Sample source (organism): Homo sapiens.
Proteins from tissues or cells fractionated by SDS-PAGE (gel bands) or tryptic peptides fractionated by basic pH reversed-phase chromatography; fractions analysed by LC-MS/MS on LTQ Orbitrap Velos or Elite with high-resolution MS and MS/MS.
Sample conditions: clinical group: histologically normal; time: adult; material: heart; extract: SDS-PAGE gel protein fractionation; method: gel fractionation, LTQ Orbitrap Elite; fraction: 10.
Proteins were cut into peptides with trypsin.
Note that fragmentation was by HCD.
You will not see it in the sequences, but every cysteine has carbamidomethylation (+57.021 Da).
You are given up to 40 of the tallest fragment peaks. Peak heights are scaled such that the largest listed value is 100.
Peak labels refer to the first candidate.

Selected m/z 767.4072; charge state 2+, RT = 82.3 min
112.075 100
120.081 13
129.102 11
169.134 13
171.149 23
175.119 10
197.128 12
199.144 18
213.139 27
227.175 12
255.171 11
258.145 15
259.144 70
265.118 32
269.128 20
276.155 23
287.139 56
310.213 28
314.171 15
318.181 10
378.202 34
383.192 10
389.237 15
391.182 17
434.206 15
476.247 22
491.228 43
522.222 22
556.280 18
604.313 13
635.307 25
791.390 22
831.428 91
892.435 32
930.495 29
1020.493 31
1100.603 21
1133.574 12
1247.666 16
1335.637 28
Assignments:
276.155 → y2+
391.182 → y3+
522.222 → y4+
635.307 → y5+
831.428 → y7+
930.495 → y8+
1100.603 → y10+
1247.666 → y11+
287.139 → b2+
434.206 → b3+
491.228 → b4+
604.313 → b5+
129.102 → y1-H2O+
258.145 → y2-H2O+
269.128 → b2-H2O+
112.075 → a1+
259.144 → a2+
169.134 → internal VP-CO
197.128 → internal VP
310.213 → internal IVP
318.181 → internal FGI
556.280 → internal PVLMD
120.081 → imm(F)
Proposed sequence: (+42.01)-PFFGIVPVLMDEK
Certainty: very strong, 99%
Theoretical neutral mass: 1532.7949 Da; Intensity explained: 66%; Source protein: Acetyl-coenzyme A synthetase 2-like, mitochondrial (ACSS1, Q9NUB1); Organism: Homo sapiens